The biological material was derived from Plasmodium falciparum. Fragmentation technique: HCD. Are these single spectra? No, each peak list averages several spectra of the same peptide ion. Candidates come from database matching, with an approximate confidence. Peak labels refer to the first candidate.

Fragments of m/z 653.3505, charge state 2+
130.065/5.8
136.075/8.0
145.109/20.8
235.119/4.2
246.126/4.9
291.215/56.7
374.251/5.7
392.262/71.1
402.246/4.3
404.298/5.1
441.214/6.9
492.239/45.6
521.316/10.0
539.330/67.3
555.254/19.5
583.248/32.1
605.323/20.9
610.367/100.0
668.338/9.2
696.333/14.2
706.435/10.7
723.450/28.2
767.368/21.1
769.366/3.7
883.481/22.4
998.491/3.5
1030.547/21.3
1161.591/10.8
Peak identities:
291.22,y1 +K[iTRAQ4plex]
392.26,y2 +T
539.33,y3 +F
610.37,y4 +A
723.45,y5 +I
883.48,y6 +C[Carbamidomethyl]
1030.55,y7 +F
583.25,b3 +[iTRAQ4plex]-MFC[Carbamidomethyl]
696.33,b4 +I
767.37,b5 +A
374.25,y2-H2O
521.32,y3-H2O
555.25,a3
668.34,a4
145.11,cleaved tag
Likeliest peptide: [iTRAQ4plex]-MFC[Carbamidomethyl]IAFTK[iTRAQ4plex] (prob. 99%)
Mods: an iTRAQ 4-plex tag on the N-terminus, carbamidomethylation on C3 and an iTRAQ 4-plex tag on K8
Share of listed intensity explained: 79%
Bonds covered: 7 of 7
Protein: Small ribosomal subunit protein eS1 (RPS3A, O97313)
Location: 137-144
Taxon: Plasmodium falciparum
Order not shown by the fragments: none